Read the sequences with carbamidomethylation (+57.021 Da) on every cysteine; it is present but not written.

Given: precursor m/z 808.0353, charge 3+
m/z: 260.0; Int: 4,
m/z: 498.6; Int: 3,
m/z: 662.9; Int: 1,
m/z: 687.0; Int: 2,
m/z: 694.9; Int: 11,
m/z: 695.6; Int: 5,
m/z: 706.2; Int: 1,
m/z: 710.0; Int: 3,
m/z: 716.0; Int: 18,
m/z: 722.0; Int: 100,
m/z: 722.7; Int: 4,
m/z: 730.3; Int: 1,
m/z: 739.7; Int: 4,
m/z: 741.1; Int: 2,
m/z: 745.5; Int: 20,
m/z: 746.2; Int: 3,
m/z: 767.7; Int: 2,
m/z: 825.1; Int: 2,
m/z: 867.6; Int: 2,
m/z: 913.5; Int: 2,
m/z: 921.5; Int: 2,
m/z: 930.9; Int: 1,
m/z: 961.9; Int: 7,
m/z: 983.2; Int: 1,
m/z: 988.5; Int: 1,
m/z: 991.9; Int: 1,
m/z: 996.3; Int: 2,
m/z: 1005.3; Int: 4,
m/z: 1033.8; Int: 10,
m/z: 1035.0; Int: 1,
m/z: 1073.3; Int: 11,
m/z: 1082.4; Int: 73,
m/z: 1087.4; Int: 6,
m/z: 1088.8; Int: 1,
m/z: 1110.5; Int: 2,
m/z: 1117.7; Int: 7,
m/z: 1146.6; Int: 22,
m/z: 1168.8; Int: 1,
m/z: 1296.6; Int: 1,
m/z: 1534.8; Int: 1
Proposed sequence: MGAPGSGMAEYLFDKHTLGHSES
How sure: 90%
Modifications: none
Share of listed intensity explained: 74%
Backbone bonds with an ion: 7 of 22
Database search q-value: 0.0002
Stretches of unproven order: M1-G2, G7-E10, Y11-D14, K15-S23
Fragment ions: {"498.6": "y9^2", "767.7": "y13^2", "961.9": "y17^2", "1005.3": "y18^2 +S", "1033.8": "y19^2 +G", "1082.4": "y20^2 +P", "722.0": "y20^3", "1117.7": "y21^2 +A", "745.5": "y21^3", "260.0": "b3 +MGA", "716.0": "y20-18^3 or y20-17^3", "1073.3": "y20-18^2 or y20-17^2"}

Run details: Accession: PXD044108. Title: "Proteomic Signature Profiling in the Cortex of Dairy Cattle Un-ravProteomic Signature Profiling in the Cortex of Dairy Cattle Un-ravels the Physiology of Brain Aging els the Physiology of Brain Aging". The biological source of the sample is Bos taurus. Peptides were generated by digestion with trypsin. Instrument: LTQ Orbitrap, CID. Fragments were measured at unit resolution, so match them within 0.5 m/z.